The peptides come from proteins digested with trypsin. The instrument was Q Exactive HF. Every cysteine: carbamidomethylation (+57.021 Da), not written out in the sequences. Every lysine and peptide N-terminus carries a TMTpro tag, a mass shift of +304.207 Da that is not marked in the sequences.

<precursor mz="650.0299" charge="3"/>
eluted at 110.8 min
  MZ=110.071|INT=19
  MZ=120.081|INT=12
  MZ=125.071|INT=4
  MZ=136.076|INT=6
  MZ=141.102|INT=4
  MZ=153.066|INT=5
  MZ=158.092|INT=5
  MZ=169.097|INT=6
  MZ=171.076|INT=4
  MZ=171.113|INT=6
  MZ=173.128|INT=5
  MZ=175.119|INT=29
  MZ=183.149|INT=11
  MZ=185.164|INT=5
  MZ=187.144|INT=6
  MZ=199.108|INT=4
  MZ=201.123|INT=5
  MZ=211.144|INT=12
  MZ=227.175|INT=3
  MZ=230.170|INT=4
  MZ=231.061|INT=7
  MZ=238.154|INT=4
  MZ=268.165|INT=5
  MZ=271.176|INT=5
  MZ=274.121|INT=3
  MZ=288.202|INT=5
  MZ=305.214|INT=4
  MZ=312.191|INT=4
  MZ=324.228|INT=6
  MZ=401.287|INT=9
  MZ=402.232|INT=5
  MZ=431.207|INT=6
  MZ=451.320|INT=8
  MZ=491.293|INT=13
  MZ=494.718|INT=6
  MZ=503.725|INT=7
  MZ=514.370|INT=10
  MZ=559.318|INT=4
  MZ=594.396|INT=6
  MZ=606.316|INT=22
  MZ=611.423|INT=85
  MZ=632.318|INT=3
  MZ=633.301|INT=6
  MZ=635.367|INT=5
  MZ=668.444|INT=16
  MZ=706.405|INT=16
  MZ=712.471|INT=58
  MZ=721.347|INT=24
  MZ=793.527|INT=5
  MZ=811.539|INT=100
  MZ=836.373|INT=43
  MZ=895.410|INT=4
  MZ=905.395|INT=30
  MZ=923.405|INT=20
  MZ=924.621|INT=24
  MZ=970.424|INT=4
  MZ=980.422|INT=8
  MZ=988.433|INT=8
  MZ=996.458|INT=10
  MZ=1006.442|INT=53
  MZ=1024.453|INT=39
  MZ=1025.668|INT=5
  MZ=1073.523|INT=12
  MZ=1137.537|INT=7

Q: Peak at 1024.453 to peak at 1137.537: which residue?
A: Between the peaks lies a gap of 113.084, matching leucine or isoleucine (L/I), for which the residue mass is 113.084.

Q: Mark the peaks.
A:
175.12: y1 +R
288.20: y2 +L
401.29: y3 +I
514.37: y4 +I
611.42: y5 +P
712.47: y6 +T
811.54: y7 +V
924.62: y8 +I
1025.67: y9 +T
491.29: b1 +W
606.32: b2 +D
721.35: b3 +D
836.37: b4 +D
923.41: b5 +S
1024.45: b6 +T
1137.54: b7 +I
158.09: y1-NH3
271.18: y2-NH3
594.40: y5-NH3
793.53: y7-H2O
905.40: b5-H2O
1006.44: b6-H2O
895.41: a5
996.46: a6
171.11: internal-TP-CO
173.13: internal-VT-CO
183.15: internal-PI-CO
199.11: internal-TP
201.12: internal-VT
211.14: internal-PI
227.18: internal-II
231.06: internal-DD
312.19: internal-TPI
324.23: internal-PII
305.21: intact tag

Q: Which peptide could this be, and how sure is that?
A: WDDDSTIVTPIILR [very strong, 99%]

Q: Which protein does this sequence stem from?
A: 1-phosphatidylinositol 4,5-bisphosphate phosphodiesterase beta-1 (Plcb1, P10687), residues 31 to 44.

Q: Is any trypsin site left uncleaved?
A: Missed sites: 0.

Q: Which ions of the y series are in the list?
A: y1, y2, y3, y4, y5, y6, y7, y8 and y9.